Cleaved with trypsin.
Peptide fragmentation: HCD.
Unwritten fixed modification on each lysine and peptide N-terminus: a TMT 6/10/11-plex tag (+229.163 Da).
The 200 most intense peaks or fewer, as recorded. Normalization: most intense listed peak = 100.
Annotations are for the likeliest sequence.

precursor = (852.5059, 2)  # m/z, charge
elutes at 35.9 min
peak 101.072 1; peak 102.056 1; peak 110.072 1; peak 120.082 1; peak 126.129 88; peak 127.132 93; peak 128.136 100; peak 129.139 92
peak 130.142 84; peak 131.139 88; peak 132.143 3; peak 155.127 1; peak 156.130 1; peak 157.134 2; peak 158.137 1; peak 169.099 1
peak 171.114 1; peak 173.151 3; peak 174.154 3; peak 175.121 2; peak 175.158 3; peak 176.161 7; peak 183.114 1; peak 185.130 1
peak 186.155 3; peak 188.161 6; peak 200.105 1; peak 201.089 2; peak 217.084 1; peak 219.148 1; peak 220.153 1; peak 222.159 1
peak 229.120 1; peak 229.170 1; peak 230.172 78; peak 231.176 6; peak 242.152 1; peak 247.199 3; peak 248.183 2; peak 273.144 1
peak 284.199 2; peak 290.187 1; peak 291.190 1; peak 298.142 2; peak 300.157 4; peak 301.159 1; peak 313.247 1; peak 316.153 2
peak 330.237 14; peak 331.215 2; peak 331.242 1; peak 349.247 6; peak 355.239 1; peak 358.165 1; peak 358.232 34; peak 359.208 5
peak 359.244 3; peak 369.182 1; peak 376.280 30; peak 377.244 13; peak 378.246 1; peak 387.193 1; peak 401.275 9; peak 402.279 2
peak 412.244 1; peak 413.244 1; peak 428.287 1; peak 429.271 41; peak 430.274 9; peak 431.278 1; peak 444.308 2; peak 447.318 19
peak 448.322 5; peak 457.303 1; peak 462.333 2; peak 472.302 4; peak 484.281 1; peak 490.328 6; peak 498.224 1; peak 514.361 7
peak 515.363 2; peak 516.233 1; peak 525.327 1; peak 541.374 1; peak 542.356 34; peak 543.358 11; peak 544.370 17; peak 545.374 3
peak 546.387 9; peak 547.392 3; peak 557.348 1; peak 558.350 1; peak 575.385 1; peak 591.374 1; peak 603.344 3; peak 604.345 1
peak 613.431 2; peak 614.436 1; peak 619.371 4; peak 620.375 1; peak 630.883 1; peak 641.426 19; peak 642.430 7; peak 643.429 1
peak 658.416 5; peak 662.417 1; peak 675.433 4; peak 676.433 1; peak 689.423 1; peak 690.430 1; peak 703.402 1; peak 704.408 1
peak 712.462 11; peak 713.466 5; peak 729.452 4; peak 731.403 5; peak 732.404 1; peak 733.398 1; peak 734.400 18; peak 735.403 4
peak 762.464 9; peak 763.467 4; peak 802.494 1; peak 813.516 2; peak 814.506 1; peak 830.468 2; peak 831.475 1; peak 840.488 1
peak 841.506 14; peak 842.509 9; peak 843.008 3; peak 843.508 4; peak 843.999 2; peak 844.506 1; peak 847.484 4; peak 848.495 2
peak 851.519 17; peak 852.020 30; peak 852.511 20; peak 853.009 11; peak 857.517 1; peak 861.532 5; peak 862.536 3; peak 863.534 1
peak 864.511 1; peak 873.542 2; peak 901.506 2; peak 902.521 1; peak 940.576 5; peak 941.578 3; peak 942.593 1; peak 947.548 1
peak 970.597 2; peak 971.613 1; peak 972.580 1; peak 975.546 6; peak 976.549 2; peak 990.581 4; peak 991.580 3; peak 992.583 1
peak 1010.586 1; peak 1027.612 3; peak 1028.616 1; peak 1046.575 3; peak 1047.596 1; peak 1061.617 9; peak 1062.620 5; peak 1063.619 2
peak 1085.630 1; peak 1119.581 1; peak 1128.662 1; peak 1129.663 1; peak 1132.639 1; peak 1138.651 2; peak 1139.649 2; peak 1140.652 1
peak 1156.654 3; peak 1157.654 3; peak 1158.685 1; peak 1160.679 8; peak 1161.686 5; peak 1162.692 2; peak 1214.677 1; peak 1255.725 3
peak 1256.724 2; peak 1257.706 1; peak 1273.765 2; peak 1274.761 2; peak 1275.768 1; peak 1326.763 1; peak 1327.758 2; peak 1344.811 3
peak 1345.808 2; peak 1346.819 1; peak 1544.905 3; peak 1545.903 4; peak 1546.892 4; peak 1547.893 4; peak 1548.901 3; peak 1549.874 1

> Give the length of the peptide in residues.
11 amino acid residues.

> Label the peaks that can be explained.
y1 at 376.280 | y2 at 447.318 | y3 at 544.370 | y4 at 658.416 | y5 at 729.452 | y6 at 857.517 | y7 at 970.597 | y8 at 1085.630 | y9 at 1214.677 | y10 at 1327.758 | b1 at 377.244 | b2 at 490.328 | b3 at 619.371 | b4 at 734.400 | b5 at 847.484 | b6 at 975.546 | b7 at 1046.575 | y6-NH3 at 840.488 | a1 at 349.247 | a2 at 462.333 | a3 at 591.374 | a6 at 947.548 | IED internal at 358.165 | immonium Q at 101.072 | immonium E at 102.056 | immonium F at 120.082 | whole tag at 230.172 | tag reporter at 126.129 | tag reporter at 127.132 | tag reporter at 128.136 | tag reporter at 129.139 | tag reporter at 130.142 | tag reporter at 131.139 | tag reporter isotope at 132.143 | whole tag isotope at 231.176 | b1 isotope at 378.246 | y2 isotope at 448.322 | y3 isotope at 545.374 | b3 isotope at 620.375 | b4 isotope at 735.403 | b5 isotope at 848.495 | b6 isotope at 976.549

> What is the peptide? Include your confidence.
1. FIEDLQANPAK, probability 99%
Likely interfering peptide: QAIVAEVSEVAK (2+), giving b2 at 429.271 | b3 at 542.356 | y3 at 546.387 | b4 at 641.426 | y4 at 675.433 | b5 at 712.462 | y5 at 762.464 | b6 at 841.506 | y6 at 861.532 | b7 at 940.576 | y7 at 990.581 | b8 at 1027.612 | y8 at 1061.617 | b9 at 1156.654 | y9 at 1160.679 | b10 at 1255.725 | y10 at 1273.765 | b11 at 1326.763 | y11 at 1344.811